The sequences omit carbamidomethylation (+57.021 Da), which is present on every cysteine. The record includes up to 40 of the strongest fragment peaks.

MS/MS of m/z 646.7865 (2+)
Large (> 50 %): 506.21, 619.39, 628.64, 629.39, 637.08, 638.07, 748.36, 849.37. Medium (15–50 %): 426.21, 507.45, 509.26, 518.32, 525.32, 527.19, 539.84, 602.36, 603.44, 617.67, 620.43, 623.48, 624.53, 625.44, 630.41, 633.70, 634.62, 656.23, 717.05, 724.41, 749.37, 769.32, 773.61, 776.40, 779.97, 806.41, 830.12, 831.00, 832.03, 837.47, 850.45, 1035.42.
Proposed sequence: EQWTELDEDK (confidence 99%)
Elemental formula: C55H81N13O23 | Calculated monoisotopic mass: 1291.5568 Da | Error: +1.3 ppm | Share of listed intensity explained: 45% | Bonds covered: 5 of 9 | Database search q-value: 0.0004 | Order taken from the database: E1-Q2, D7-K10
Fragment matches: 426.21 = b3-18, 506.21 = y4, 518.32 = y8^2, 527.19 = b4-18, 619.39 = y5, 620.43 = y5 iso1, 638.07 = precursor-18^2, 656.23 = b5-18, 748.36 = y6, 749.37 = y6 iso1, 769.32 = b6-18, 849.37 = y7, 850.45 = y7 iso1, 1035.42 = y8

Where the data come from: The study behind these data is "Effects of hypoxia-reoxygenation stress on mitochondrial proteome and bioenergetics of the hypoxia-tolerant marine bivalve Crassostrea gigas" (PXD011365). Derived from Magallana gigas. Recorded for this sample: material: gill mitochondria; extract: phosphoprotein-enriched mitochondrial proteins. The digesting enzyme was trypsin. Expect fragment mass errors of up to 0.5 m/z.